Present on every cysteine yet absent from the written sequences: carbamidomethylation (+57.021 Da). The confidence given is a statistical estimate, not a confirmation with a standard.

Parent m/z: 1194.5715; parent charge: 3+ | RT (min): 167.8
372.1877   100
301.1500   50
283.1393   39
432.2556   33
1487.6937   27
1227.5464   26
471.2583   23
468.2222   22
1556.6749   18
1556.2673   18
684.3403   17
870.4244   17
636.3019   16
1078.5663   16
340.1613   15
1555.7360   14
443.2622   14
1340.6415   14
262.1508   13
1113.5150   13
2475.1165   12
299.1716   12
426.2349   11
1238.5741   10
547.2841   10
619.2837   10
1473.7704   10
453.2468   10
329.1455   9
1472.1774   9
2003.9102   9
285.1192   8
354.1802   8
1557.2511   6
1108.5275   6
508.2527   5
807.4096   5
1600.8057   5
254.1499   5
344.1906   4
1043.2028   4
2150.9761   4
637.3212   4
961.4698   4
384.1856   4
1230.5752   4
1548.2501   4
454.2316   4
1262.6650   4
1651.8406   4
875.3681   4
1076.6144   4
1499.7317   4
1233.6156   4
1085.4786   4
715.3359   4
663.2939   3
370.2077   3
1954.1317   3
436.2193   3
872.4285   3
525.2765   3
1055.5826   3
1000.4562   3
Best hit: ATQAVPAPNQQPEVFCN[+0.9840]QIFINNEWHDAVSR (about even); else ATQAVPAPNQQPEVFCNQ[+0.9840]IFINNEWHDAVSR (less likely)
Positional isomers that this scan does not fully resolve.
Protein: Aldehyde dehydrogenase, mitochondrial (ALDH2, P05091)
Protein positions: 21-51
Organism: Homo sapiens
Precursor neutral mass: 3580.693 Da
Interpreted peaks for the first candidate: 372.1877: b4, 301.1500: b3, 283.1393: b3-H2O, 432.2556: y4, 1487.6937: y12, 1227.5464: y10, 471.2583: b5, 468.2222: int. PNQQ, 684.3403: y6, 870.4244: y7, 340.1613: int. PNQ, 443.2622: a5, 1340.6415: y11, 262.1508: y2, 1113.5150: y9, 299.1716: int. QAV, 1238.5741: y20^2+, 547.2841: y5, 453.2468: b5-H2O, 1472.1774: y24^2+, 2003.9102: y16, 354.1802: b4-H2O, 508.2527: int. PAPNQ, 1600.8057: y13, 344.1906: y3-NH3, 2150.9761: y17, 961.4698: b10-NH3, 454.2316: b5-NH3

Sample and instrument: Sample source (organism): Homo sapiens. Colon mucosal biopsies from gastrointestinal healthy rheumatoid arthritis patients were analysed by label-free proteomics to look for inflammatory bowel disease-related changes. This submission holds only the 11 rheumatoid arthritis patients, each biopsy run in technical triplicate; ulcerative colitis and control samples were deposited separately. Sample details: material: colon mucosa biopsy; clinical group: rheumatoid arthritis, gastrointestinal healthy; method: label-free LC-MS/MS, Q Exactive Plus, positive DDA. Precursors were fragmented using HCD.